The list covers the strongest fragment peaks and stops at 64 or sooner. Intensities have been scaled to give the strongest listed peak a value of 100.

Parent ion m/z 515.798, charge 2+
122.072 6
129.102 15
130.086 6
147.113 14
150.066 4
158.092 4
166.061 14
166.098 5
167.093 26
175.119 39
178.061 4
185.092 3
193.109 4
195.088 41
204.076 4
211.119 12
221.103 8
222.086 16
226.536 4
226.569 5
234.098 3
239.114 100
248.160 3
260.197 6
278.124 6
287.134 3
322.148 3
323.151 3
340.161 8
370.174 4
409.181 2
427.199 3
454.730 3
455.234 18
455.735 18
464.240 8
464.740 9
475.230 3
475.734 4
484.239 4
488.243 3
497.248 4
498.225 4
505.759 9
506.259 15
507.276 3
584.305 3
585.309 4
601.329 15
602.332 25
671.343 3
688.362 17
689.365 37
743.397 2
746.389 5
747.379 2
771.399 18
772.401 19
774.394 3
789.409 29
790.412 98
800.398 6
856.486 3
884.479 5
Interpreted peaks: {"y1 +K": 147.113, "y2 +L": 260.197, "y6": 746.389, "b6": 771.399, "b7 +L": 884.479, "y1-H2O": 129.102, "y1-NH3": 130.086, "a7": 856.486}
Ranking:
1) KREEVELK (0.90)
PTMs: none
Chemical formula: C44H79N13O15
Calculated monoisotopic mass: 1029.5819 Da
Intensity explained: 9%
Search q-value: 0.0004
Measured neutral mass: 1029.581 Da
Residues whose order the peaks leave open: K1-R2, E3-E6
Probably co-isolated: THTSPSIER (2+), giving y1 175.119, b2 239.114, b3 340.161, y5 601.329, y6 688.362, y7 789.409

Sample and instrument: The sample was sourced from Fervidobacterium pennivorans DSM 9078. The sample: strain: DSM 9078; genome: CP003260. Cleavage enzyme: trypsin. Which instrument? Orbitrap Exploris 480.